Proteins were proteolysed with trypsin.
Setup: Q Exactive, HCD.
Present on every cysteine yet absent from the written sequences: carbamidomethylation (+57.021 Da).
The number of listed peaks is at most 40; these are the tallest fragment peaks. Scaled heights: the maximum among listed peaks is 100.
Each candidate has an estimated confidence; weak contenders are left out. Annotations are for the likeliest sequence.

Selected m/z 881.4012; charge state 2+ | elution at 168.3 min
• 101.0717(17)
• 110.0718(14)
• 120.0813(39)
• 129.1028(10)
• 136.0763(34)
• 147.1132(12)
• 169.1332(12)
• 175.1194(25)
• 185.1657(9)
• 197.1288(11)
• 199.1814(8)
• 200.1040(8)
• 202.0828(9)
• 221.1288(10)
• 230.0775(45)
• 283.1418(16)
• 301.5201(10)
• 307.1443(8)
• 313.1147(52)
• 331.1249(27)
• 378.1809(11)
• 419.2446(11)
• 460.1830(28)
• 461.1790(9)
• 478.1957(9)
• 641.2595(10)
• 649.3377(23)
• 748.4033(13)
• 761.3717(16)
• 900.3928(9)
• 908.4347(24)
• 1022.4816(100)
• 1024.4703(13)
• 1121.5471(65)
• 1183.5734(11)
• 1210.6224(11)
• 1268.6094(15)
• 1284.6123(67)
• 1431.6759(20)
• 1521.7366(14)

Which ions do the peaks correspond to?
imm(F) at 120.0813 | imm(Y) at 136.0763 | y1 at 175.1194 | a2 at 202.0828 | b2 at 230.0775 | b3-H2O at 313.1147 | b3 at 331.1249 | y3 at 419.2446 | b4-H2O at 460.1830 | b4 at 478.1957 | b5 at 641.2595 | y5 at 649.3377 | y6 at 748.4033 | y7 at 908.4347 | y8 at 1022.4816 | y9 at 1121.5471 | y10 at 1284.6123 | y11 at 1431.6759

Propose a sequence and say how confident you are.
* NDTFYVNCVTEMLR 99%

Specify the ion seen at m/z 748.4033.
Peak at m/z 748.4033, assigned y6: the last 6 residues (VTEMLR), charge 1+.

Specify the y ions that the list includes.
y1, y3, y5, y6, y7, y8, y9, y10 and y11.

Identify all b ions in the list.
b2, b3, b4 and b5.

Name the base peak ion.
The signal at m/z 1022.4816 is annotated y8: the last 8 residues (NCVTEMLR), charge 1+.